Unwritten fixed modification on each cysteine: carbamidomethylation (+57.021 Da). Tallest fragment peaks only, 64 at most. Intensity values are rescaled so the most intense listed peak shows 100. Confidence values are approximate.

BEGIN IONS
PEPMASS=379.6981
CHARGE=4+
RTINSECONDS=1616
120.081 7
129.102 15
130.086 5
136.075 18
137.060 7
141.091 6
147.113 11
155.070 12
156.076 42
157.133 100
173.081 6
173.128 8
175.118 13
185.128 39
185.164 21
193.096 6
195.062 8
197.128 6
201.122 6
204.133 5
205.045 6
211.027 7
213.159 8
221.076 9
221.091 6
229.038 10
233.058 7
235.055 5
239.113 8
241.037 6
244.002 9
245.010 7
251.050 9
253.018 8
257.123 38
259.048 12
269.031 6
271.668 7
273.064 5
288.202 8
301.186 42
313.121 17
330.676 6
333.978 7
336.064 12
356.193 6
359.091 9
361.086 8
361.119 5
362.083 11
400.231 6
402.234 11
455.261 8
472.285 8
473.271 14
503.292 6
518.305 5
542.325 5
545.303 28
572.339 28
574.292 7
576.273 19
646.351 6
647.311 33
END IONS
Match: EELNMIQGALELR
Certainty: weak, 40%
Not ruled out: none
Fragment annotation: 175.118 is y(1) | 288.202 is y(2) | 301.186 is y(5)²⁺

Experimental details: The sample material stems from Homo sapiens. Experimental condition: strain: hTERT ipn02.3 2lambda Schwann cell line; material: cultured Schwann cells; genotype: NF2 knockout; clone: NF2 knockout clone 3; medium: DMEM with 10% fetal bovine serum; extract: multiplexed kinase inhibitor bead (MIB) enrichment. Digest: trypsin. Run on Q Exactive HF, fragmented with HCD.